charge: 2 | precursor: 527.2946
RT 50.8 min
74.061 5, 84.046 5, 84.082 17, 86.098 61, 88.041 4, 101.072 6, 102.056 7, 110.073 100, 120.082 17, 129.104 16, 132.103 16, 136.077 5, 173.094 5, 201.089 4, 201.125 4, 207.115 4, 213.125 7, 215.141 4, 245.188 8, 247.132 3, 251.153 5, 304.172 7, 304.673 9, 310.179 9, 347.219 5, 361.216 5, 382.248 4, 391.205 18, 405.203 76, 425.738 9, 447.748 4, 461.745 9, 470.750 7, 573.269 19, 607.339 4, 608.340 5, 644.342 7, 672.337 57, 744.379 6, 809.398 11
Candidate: RESAEVHLI (confidence 99%)
PTMs: none
Theoretical neutral mass: 1052.5615 Da
Matched intensity: 68%
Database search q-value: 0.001
Protein match: Coiled-coil domain-containing protein 92 (CCDC92, Q53HC0)
Protein positions: 250-258
Organism: Homo sapiens
Measured neutral mass: 1052.575 Da
Order not shown by the fragments: R1-E5
Peaks accounted for: 84.046: immonium E-H2O; 86.098: immonium L/I; 102.056: immonium E; 110.073: immonium H; 132.103: y1; 173.094: int(AE-CO); 201.089: int(AE); 245.188: y2; 251.153: int(HL); 382.248: y3; 405.203: b7^2; 461.745: b8^2; 573.269: b5; 644.342: a6; 672.337: b6; 809.398: b7

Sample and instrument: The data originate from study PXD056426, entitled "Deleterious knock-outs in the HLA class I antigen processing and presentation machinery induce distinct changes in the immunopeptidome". Sample: Homo sapiens. Conditions of this sample: strain: HAP1; material: cultured cells; extract: HLA class I immunopeptides (W6/32 immunoprecipitation). The peptides under study were measured in the absence of a protease digestion step. Setup: Q Exactive HF, HCD.